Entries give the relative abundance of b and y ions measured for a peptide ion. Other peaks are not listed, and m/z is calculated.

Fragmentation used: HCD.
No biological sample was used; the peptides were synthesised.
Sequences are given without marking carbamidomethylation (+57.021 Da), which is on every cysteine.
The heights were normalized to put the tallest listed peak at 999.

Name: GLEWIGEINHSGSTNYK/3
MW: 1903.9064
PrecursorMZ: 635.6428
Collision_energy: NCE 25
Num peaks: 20
147.11 30 y1
171.11 240 b2
300.16 200 b3
310.18 30 y2
447.21 20 y8^2
486.23 100 b4
504.23 20 y9^2
560.77 80 y10^2
599.32 50 b5
625.29 70 y11^2
653.80 999 y12^2
669.32 30 y6
710.35 609 y13^2
756.35 40 y7
803.39 509 y14^2
867.91 340 y15^2
893.41 30 y8
1007.45 40 y9
1120.54 20 y10
1306.60 40 y12

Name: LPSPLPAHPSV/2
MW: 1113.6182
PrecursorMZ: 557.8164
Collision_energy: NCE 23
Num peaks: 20
211.14 250 b2
298.18 330 b3
302.17 430 y3
360.71 20 y7^2
395.23 40 b4
407.23 30 b8^2
409.23 220 y8^2
439.23 30 y4
452.75 290 y9^2
455.76 30 b9^2
499.28 100 b10^2
501.27 999 y10^2
508.31 110 b5
607.32 360 y6
676.40 20 b7
720.40 50 y7
813.46 410 b8
817.46 539 y8
904.49 509 y9
1001.54 70 y10

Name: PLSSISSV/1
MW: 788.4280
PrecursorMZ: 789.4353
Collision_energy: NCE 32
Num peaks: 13
118.09 14 y1
205.12 69 y2
211.14 666 b2
292.15 166 y3
298.18 846 b3
385.21 999 b4
405.23 28 y4
492.27 42 y5
498.29 222 b5
579.30 42 y6
585.32 180 b6
672.36 55 b7
692.38 14 y7

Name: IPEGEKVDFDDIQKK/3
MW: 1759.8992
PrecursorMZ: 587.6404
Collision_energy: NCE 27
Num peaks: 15
147.11 61 y1
211.14 91 b2
275.21 30 y2
434.72 30 b8^2
447.24 91 y7^2
516.35 61 y4
618.34 30 y10^2
623.29 30 b11^2
631.38 61 y5
711.37 242 y12^2
746.40 61 y6
775.89 363 y13^2
824.41 999 y14^2
893.47 61 y7
1008.50 61 y8